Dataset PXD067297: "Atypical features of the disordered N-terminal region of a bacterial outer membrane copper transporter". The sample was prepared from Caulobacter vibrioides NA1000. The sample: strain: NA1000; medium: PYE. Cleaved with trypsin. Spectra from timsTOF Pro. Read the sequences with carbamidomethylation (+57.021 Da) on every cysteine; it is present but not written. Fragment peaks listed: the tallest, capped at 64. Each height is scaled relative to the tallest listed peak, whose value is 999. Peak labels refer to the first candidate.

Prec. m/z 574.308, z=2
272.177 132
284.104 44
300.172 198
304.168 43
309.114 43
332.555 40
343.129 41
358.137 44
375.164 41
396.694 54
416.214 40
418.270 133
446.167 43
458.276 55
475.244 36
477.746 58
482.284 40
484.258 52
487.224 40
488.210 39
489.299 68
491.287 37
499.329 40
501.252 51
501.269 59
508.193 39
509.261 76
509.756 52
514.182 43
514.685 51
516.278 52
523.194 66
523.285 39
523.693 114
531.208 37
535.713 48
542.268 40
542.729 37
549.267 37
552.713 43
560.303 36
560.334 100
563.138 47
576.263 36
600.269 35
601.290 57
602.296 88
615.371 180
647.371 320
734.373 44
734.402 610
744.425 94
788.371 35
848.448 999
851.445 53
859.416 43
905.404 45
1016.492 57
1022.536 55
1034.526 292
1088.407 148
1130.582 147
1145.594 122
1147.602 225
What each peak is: 418.27 y4+, 489.30 y5+, 560.33 y6+, 647.37 y7+, 734.40 y8+, 848.45 y9+, 1034.53 y10+, 300.17 b2+, 501.25 b4+, 416.21 y9-NH3++, 509.26 y10-NH3++, 272.18 a2+, 1147.60 precursor+
Candidate: IWNSSAAGITK, secure
Chemical formula: C51H82N14O16
Intensity explained: 53%
Protein: TonB-dependent outer membrane receptor (CCNA_01155, A0A0H3C8S1)
Residues: 575-585
Protein's organism: Caulobacter vibrioides
Measured neutral mass: 1146.601 Da
Peptide ends: one end was not made by the enzyme